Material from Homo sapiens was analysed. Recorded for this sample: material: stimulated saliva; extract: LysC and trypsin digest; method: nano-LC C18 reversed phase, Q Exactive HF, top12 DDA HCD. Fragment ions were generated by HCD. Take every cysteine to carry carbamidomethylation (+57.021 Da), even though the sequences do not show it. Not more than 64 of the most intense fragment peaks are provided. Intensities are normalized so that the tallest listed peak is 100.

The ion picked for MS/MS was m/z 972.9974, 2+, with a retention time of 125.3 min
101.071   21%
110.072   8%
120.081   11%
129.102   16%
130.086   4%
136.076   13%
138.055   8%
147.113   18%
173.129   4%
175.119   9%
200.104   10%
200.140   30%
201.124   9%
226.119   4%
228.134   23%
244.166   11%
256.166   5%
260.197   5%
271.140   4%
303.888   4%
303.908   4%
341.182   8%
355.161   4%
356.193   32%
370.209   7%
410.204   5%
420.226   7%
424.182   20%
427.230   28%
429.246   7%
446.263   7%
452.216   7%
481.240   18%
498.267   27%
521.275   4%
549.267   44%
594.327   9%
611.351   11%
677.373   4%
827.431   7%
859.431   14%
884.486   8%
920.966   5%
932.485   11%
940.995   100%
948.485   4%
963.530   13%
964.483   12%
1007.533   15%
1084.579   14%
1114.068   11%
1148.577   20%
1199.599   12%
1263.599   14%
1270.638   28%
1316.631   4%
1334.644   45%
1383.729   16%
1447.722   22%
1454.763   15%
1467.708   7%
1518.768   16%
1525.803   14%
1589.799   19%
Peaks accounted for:
mz,ion
147.11,y1 +K
260.20,y2 +L
948.49,y8
1148.58,y10 +AE
1263.60,y11 +D
1334.64,y12 +A
1447.72,y13 +I
1518.77,y14 +A
1589.80,y15 +A
859.43,y16++ +Q
228.13,b2 +NL
356.19,b3 +Q
427.23,b4 +A
498.27,b5 +A
611.35,b6 +I
1467.71,b14
129.10,y1-H2O
130.09,y1-NH3
1084.58,y10-CH4SO
1199.60,y11-CH4SO
1270.64,y12-CH4SO
1316.63,y12-H2O
1383.73,y13-CH4SO
1454.76,y14-CH4SO
1525.80,y15-CH4SO
827.43,y16-CH4SO++
410.20,b4-NH3
481.24,b5-NH3
594.33,b6-NH3
200.14,a2
941.00,parent-CH4SO++
964.48,parent-NH3++
200.10,int QA
256.17,int AAI
271.14,int QAA
101.07,Q immonium
Interpretation: NLQAAIADAEQRGEM(+15.99)ALK [99%]
Bonds covered: 11 of 17 | Order not shown by the fragments: N1-L2, A9-E10, Q11-E14, M15-A16